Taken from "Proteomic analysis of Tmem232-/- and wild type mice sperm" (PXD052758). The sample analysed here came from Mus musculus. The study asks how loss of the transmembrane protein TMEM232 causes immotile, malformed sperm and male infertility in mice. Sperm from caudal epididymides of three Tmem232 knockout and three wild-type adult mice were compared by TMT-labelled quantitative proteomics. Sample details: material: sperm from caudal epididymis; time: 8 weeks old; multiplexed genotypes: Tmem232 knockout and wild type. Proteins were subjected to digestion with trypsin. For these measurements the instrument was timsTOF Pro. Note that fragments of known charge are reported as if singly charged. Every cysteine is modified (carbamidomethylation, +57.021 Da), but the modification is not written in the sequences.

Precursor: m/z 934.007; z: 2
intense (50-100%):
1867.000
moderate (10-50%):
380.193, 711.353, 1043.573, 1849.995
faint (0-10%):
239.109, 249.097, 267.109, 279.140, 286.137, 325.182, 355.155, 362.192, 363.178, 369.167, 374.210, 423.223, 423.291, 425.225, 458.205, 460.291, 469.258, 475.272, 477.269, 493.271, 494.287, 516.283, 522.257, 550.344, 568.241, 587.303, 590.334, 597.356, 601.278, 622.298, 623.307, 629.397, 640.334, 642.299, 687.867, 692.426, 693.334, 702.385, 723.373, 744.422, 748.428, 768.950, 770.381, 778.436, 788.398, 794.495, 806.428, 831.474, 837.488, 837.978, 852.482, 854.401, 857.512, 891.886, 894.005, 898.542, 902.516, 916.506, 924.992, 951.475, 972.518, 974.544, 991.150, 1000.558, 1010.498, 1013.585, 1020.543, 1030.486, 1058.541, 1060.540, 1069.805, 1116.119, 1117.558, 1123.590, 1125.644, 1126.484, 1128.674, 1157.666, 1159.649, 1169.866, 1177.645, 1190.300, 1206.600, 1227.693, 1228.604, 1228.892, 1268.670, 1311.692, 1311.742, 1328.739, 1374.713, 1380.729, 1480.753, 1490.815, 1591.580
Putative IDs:
- EHLLM(ox)ALADLDELLVR - 99%
PTMs: oxidation on M5; Molecular formula: C82H139N21O26S; Matched intensity: 54%; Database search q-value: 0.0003; Protein's organism: Mus musculus; Precursor neutral mass: 1865.999 Da
Labelled peaks: 1867.000: prec, 380.193: b3, 711.353: b6, 1043.573: y9, 1227.693: y11, 924.992: prec-H2O^2+, 629.397: y5, 857.512: y7, 493.271: b4, 267.109: b2, 744.422: y6, 972.518: y8, 831.474: b8-CH4SO, 806.428: b7-H2O, 1374.713: y12, 687.867: y12^2+, 622.298: b5-H2O, 788.398: b14-H2O^2+, 374.210: internal LLM(ox), 1123.590: b10, 1480.753: b13, 1010.498: b9, 249.097: b2-H2O, 475.272: b4-H2O, 693.334: b6-H2O